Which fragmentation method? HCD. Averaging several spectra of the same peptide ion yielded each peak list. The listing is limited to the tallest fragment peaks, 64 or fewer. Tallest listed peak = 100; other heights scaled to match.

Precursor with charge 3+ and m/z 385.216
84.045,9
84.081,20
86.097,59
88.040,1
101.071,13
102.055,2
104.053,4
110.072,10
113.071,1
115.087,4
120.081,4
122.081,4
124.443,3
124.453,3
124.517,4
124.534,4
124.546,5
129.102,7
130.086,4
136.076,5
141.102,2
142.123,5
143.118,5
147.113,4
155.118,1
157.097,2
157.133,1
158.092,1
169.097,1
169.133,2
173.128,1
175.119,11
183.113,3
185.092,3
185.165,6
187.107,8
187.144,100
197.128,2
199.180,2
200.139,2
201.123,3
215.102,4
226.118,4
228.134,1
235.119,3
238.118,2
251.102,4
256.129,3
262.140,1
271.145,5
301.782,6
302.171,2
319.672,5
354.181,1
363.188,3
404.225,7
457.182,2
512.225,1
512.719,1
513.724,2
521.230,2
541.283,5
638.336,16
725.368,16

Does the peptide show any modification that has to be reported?
Nope.

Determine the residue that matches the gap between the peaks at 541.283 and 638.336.
Gap 97.053: proline (P), residue mass 97.053.

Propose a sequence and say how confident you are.
TITLSPHTQR
Certainty: very high, 99%

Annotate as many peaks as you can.
175.119 [y1 +R], 404.225 [y3 +TQ], 541.283 [y4 +H], 271.145 [y4^2], 638.336 [y5 +P], 319.672 [y5^2], 725.368 [y6 +S], 363.188 [y6^2], 158.092 [y1-NH3], 262.140 [y4-H2O^2], 354.181 [y6-H2O^2], 197.128 [b2-H2O], 187.144 [a2], 157.097 [int SP-CO], 173.128 [int LS-CO], 183.113 [int LS-H2O], 185.092 [int SP], 201.123 [int LS], 235.119 [int PH], 302.171 [int TLS], 84.045 [Q-NH3 immonium], 86.097 [L/I immonium], 101.071 [Q immonium], 110.072 [H immonium]